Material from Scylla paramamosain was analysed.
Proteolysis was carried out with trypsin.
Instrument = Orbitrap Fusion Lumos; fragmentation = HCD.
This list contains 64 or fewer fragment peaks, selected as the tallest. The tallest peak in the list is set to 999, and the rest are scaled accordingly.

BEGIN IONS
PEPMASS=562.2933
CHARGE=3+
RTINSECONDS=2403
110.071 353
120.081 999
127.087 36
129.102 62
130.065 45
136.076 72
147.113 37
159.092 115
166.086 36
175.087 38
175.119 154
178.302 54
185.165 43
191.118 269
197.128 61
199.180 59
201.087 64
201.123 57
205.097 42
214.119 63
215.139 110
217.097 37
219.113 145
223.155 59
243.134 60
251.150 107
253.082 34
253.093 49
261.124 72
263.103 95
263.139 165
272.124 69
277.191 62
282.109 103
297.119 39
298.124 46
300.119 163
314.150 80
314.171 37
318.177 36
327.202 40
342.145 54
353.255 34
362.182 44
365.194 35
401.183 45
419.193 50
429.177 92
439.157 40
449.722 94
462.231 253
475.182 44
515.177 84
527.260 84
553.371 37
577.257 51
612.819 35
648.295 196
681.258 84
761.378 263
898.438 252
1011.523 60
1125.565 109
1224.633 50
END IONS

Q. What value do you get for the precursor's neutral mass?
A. Mass (neutral) 1683.858 Da, computed as (m/z − 1.00728) × 3.

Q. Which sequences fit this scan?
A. FAEIVNLHLADGTER
Assignment confidence: almost certain
Could also be: -

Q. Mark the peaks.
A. imm. H (110.071), imm. F (120.081), y1 (175.119), a2 (191.118), int AE (201.087), int VN (214.119), int EI-CO (215.139), b2 (219.113), int LH-CO (223.155), int EI (243.134), int LH (251.150), int AEI (314.171), int IVN (327.202), int NLH (365.194), y8++ (449.722), y4 (462.231), y5 (577.257), y11++ (612.819), y6 (648.295), y7 (761.378), y8 (898.438), y9 (1011.523), y10 (1125.565), y11 (1224.633)

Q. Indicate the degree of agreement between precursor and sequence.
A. Using the theoretical m/z of 562.2933, one obtains an error of 0.0 ppm.

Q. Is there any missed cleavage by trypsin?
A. Missed cleavages: none.

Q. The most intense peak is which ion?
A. The ion imm. F accounts for m/z 120.081: the immonium ion of phenylalanine.